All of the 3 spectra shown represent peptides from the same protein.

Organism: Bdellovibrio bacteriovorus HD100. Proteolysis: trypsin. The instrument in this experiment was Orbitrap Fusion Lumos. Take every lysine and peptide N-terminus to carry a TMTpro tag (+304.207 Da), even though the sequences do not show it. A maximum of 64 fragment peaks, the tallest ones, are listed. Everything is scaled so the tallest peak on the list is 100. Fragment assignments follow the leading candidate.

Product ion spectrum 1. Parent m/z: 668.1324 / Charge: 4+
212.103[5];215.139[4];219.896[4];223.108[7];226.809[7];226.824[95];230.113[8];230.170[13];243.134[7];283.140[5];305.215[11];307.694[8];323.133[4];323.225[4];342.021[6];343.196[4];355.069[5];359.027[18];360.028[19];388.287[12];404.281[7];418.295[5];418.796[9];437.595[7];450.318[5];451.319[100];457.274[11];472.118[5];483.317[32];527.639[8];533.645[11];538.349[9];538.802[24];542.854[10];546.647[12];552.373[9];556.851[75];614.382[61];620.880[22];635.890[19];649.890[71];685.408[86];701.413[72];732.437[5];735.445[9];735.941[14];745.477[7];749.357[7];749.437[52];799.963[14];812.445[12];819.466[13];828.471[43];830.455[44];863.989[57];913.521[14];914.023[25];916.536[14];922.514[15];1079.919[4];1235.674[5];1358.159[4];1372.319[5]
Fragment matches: {"y1": 451.32, "y2": 614.38, "y2++": 307.69, "y3": 701.41, "y4": 830.46, "b1": 404.28, "b2++": 418.80, "b3++": 483.32, "b4++": 556.85, "b5++": 649.89, "b6++": 685.41, "b7++": 749.44, "b8++": 799.96, "b9++": 828.47, "b10++": 863.99, "y4-H2O": 812.45, "b9-H2O++": 819.47, "QT-H2O internal": 212.10, "LE-CO internal": 215.14, "QT internal": 230.11, "LE internal": 243.13, "TGAL internal": 343.20, "tag ion": 305.22}
Likeliest peptide: VKEFWAQTGALESYK [very strong, 99%]

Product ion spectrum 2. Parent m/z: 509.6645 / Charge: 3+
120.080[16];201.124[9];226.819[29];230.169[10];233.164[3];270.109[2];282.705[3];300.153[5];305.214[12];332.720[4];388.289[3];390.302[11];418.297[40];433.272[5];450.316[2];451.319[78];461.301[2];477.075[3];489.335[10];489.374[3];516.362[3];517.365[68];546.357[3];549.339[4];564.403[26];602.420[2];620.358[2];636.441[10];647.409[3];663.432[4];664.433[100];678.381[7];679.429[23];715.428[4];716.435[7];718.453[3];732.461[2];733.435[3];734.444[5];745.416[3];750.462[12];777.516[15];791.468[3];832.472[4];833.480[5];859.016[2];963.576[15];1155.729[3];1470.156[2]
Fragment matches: {"y1": 451.32, "y2": 564.40, "y2++": 282.71, "y3": 679.43, "y4": 750.46, "b1": 418.30, "b2": 517.37, "b3": 664.43, "b4": 777.52, "b6": 963.58, "y4-H2O": 732.46, "y4-NH3": 733.44, "a1": 390.30, "a2": 489.37, "a3": 636.44, "LAD internal": 300.15, "immonium F": 120.08, "tag ion": 305.21}
Likeliest peptide: IVFLADLK [very strong, 99%]

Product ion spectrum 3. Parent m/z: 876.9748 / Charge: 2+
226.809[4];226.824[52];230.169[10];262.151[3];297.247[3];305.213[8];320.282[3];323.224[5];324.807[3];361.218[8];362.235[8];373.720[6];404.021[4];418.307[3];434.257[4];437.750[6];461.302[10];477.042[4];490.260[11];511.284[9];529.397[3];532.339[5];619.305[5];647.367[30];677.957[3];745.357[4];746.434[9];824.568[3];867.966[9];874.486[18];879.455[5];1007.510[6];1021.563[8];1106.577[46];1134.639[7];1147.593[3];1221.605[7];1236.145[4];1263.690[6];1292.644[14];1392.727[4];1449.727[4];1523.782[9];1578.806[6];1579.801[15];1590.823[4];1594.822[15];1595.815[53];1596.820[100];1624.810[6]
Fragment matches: {"y2": 262.15, "y3": 361.22, "y4": 490.26, "y5": 619.31, "y7": 879.46, "y8": 1007.51, "y9": 1106.58, "y10": 1221.61, "y11": 1292.64, "b1": 362.24, "b2": 461.30, "b3": 532.34, "b4": 647.37, "b5": 746.43, "b6": 874.49, "b7": 1021.56, "b8": 1134.64, "b9": 1263.69, "b10": 1392.73, "precursor-H2O++": 867.97, "tag ion": 305.21}
Likeliest peptide: GVADVQFLEEVSR [very strong, 99%]

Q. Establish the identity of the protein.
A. Adventurous gliding motility protein U (Bd2374, Q6MKL4).

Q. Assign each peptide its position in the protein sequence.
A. GVADVQFLEEVSR (221-233), IVFLADLK (760-767), VKEFWAQTGALESYK (873-887).

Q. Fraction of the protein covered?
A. 36/996 residues (4%).